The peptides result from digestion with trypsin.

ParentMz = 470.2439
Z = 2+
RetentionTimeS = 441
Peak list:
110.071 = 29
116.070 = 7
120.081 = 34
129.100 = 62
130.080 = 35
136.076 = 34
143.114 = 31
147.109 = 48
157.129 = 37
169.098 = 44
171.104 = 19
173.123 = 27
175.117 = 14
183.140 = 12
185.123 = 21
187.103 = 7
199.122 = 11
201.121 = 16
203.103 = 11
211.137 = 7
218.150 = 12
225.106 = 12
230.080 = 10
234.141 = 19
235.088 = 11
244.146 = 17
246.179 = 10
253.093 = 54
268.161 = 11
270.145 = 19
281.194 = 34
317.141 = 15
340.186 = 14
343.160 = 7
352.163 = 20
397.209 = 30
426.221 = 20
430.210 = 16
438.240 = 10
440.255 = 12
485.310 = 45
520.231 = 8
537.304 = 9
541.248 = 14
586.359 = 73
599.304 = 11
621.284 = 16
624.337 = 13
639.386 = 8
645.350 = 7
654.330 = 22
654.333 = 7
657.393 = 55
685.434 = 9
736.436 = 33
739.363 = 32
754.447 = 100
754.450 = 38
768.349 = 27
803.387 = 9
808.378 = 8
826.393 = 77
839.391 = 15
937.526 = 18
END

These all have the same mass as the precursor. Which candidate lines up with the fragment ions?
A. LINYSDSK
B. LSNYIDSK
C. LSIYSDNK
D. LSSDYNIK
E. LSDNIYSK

Select E (LSDNIYSK). Matched b and y ion counts: 2 for A, 4 for B, 3 for C, 4 for D and 6 for E.

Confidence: firm
Peak labels: [(234.141, "y2"), (397.209, "y3"), (624.337, "y5"), (739.363, "y6"), (826.393, "y7"), (201.121, "b2"), (808.378, "y7-H2O"), (136.076, "Imm-Y")]